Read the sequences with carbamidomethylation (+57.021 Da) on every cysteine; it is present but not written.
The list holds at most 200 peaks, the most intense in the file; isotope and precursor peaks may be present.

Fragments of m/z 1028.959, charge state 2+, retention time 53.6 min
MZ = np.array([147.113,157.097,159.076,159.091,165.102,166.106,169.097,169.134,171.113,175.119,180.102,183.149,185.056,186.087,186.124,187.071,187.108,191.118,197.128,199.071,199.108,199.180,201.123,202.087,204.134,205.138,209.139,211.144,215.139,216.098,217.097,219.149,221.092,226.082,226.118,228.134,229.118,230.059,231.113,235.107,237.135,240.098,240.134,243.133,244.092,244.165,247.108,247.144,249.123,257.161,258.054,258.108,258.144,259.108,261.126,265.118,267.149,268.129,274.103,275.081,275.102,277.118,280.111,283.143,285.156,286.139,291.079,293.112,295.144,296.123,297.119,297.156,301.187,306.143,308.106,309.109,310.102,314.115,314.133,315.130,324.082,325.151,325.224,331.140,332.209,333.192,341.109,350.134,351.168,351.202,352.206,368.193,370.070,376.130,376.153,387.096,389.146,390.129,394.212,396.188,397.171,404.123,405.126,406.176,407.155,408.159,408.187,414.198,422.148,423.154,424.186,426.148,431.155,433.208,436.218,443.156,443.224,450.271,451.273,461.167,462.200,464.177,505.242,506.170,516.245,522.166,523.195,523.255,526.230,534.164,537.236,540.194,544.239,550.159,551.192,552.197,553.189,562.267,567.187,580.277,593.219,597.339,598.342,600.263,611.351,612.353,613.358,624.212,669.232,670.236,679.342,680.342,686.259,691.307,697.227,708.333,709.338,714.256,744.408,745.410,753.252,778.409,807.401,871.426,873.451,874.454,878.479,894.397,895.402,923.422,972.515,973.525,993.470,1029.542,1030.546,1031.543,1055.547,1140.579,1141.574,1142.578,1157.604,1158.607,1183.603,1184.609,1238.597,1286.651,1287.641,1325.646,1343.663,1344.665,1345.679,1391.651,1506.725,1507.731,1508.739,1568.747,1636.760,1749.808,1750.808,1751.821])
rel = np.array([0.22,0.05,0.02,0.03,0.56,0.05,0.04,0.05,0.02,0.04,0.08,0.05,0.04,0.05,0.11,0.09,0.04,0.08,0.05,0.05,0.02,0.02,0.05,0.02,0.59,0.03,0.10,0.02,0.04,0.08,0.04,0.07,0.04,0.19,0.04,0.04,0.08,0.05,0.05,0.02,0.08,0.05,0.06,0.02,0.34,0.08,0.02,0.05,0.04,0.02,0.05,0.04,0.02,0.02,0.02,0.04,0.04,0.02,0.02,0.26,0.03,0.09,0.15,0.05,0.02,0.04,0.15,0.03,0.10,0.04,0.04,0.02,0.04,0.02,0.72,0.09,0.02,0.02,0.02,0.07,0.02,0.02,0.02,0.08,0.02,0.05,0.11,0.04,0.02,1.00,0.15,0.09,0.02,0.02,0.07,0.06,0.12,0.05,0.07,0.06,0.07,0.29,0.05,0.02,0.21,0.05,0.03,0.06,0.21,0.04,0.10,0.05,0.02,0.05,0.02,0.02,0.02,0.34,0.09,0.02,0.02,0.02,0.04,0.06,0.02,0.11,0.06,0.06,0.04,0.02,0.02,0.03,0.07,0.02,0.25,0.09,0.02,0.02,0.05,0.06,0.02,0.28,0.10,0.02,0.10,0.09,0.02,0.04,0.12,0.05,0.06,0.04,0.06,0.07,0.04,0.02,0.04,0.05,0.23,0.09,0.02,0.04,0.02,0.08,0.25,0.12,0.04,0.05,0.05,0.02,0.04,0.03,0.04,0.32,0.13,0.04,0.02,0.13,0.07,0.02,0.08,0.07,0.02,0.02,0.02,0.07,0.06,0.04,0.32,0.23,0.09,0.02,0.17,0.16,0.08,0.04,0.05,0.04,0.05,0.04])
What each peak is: y1 147.113; GV internal 157.097; GE-CO internal 159.076; QG internal 186.087; y2-H2O 186.124; GE internal 187.071; y2-NH3 187.108; VE-CO internal 201.123; y2 204.134; y2 isotope 205.138; NE-CO internal 216.098; FV-CO internal 219.149; YG internal 221.092; NE-H2O internal 226.082; VE internal 229.118; EQ-H2O internal 240.098; NE internal 244.092; FV internal 247.144; EF-CO internal 249.123; EQ internal 258.108; EF-H2O internal 259.108; EY-CO internal 265.118; FF-CO internal 267.149; GVE-H2O internal 268.129; CN internal 275.081; EY-H2O internal 275.102; EF internal 277.118; a2 280.111; QGV internal 285.156; GVE internal 286.139; EY internal 293.112; FF internal 295.144; GEQ-H2O internal 297.119; b2 308.106; b2 isotope 309.109; GEQ internal 315.130; y3-H2O 333.192; EYG internal 350.134; y3 351.202; y3 isotope 352.206; NEY-H2O internal 389.146; FFV internal 394.212; CNE internal 404.123; CNE internal isotope 405.126; EFF-H2O internal 406.176; NEY internal 407.155; NEY internal isotope 408.159; EQGV internal 414.198; b3 422.148; b3 isotope 423.154; EFF internal 424.186; GVEF internal 433.208; y4 450.271; y4 isotope 451.273; NEYG internal 464.177; a4 523.195; VEFF internal 523.255; b4-NH3 534.164; b4 551.192; b4 isotope 552.197; CNEY internal 567.187; y5 597.339; y5 isotope 598.342; a5 686.259; b5-NH3 697.227; b5 714.256; y6 744.408; y6 isotope 745.410; y7 873.451; y7 isotope 874.454; y8 972.515; y8 isotope 973.525; y10-NH3 1140.579; y10-NH3 isotope 1141.574; y10-NH3 2nd isotope 1142.578; y10 1157.604; y10 isotope 1158.607; y11 1286.651; y12-H2O 1325.646; y12 1343.663; y12 isotope 1344.665; y12 2nd isotope 1345.679; y13 1506.725; y13 isotope 1507.731; y13 2nd isotope 1508.739; y15 1749.808; y15 isotope 1750.808; y15 2nd isotope 1751.821
Possible sequences:
  FCNEYGEQGVEFFVFGK - secure
Chemical formula: C96H129N21O28S; Monoisotopic mass: 2055.9037 Da; Protein's organism: Aliivibrio salmonicida; Precursor neutral mass: 2055.903 Da

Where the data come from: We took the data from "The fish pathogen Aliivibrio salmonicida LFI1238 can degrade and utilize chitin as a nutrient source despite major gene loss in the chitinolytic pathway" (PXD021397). Sampled organism(s): Aliivibrio salmonicida LFI1238. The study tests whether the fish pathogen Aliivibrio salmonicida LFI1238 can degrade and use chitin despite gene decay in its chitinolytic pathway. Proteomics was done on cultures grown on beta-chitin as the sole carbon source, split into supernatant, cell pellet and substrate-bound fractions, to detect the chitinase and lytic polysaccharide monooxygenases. Sample details: strain: LFI1238; medium: minimal medium with 1% beta-chitin as sole carbon source; time: mid-exponential phase. Digestion was done with trypsin. Instrument: Q Exactive; fragmentation: HCD.